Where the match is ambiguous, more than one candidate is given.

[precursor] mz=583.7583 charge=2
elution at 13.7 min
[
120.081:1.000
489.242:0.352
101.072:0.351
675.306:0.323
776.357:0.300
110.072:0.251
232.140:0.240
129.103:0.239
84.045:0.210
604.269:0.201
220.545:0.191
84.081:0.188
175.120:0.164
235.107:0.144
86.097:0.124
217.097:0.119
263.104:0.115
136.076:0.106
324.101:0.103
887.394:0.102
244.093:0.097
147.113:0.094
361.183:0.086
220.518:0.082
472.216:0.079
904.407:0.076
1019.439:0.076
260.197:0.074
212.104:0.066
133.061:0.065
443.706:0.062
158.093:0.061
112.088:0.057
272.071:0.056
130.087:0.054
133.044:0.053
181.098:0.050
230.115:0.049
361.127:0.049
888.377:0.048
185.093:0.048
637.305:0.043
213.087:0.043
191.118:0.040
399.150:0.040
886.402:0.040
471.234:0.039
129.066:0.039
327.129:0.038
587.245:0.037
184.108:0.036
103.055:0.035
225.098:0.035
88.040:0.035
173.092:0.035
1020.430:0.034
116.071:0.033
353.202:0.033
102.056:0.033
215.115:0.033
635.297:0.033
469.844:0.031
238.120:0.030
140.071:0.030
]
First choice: FDQTADQEGR, probability 0.99
PTMs: none | Calculated monoisotopic mass: 1165.5000 Da | Precursor error: +1.8 ppm | Matched intensity: 63% | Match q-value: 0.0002 | Organism: Plasmodium falciparum | Precursor neutral mass: 1165.502 Da
Fragment annotation: 84.05 -> Imm-E-H2O | 88.04 -> Imm-D | 101.07 -> Imm-Q | 102.06 -> Imm-E | 112.09 -> Imm-R-NH3 | 120.08 -> Imm-F | 158.09 -> y1-NH3 | 173.09 -> internal TA | 175.12 -> y1 | 212.10 -> internal QT-H2O | 215.12 -> y2-NH3 | 230.12 -> internal QT | 232.14 -> y2 | 235.11 -> a2 | 244.09 -> internal DQ | 263.10 -> b2 | 361.18 -> y3 | 443.71 -> y8-H2O²⁺ | 471.23 -> y4-H2O | 472.22 -> y4-NH3 | 489.24 -> y4 | 587.25 -> y5-NH3 | 604.27 -> y5 | 675.31 -> y6 | 776.36 -> y7 | 886.40 -> y8-H2O | 887.39 -> y8-NH3 | 904.41 -> y8 | 1019.44 -> y9

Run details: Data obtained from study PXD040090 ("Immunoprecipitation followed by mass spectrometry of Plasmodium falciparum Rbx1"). The sample analysed here came from Plasmodium falciparum 3D7. Sample conditions: genotype: episomal PfRbx1-myc expression; treatment: Myc-Trap immunoprecipitation; extract: anti-Myc immunoprecipitate eluate. Enzymatic digestion was performed using trypsin. Data were collected with HCD fragmentation on Q Exactive HF.